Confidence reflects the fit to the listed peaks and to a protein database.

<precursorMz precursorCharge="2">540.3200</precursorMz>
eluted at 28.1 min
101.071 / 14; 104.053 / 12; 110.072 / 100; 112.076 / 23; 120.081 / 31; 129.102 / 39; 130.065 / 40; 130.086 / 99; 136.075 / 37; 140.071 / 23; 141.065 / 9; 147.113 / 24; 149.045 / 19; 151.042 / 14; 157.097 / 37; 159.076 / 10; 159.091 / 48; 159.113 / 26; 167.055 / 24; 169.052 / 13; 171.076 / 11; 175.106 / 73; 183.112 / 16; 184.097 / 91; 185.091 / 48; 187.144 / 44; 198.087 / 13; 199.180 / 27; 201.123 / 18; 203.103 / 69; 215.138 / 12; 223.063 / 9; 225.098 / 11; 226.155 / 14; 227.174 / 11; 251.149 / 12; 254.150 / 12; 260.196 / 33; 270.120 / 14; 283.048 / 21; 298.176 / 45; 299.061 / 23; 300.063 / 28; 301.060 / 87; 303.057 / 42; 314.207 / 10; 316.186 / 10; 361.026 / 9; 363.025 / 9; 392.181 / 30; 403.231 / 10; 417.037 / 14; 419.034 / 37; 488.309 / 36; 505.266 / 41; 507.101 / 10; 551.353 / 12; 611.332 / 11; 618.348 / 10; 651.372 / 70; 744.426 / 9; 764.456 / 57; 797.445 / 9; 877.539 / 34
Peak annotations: 147.113 y1 | 260.196 y2 | 488.309 y3 | 651.372 y4 | 764.456 y5 | 877.539 y6 | 203.103 b2 | 316.186 b3 | 129.102 y1-H2O | 130.086 y1-NH3 | 185.091 b2-H2O | 298.176 b3-H2O | 175.106 a2 | 505.266 int(LYK(+100.02)) | 618.348 int(ILYK(+100.02)) | 136.075 imm(Y)
Sequence: TTILYK(+100.02)LK (0.99)
Molecular formula: C51H86N10O15; Error: -1.8 ppm; Cleavages seen: 6 of 7; Observed mass: 1078.625 Da; Residues whose order the peaks leave open: none

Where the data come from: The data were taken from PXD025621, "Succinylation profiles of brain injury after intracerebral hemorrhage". The analysed material came from Mus musculus. Sample conditions: strain: C57BL/6; material: brain tissue; treatment: sham (saline injection); time: 3 days after surgery; extract: succinyllysine-enriched peptides. The digest was prepared with trypsin. Note that the data were acquired on Q Exactive HF with HCD fragmentation.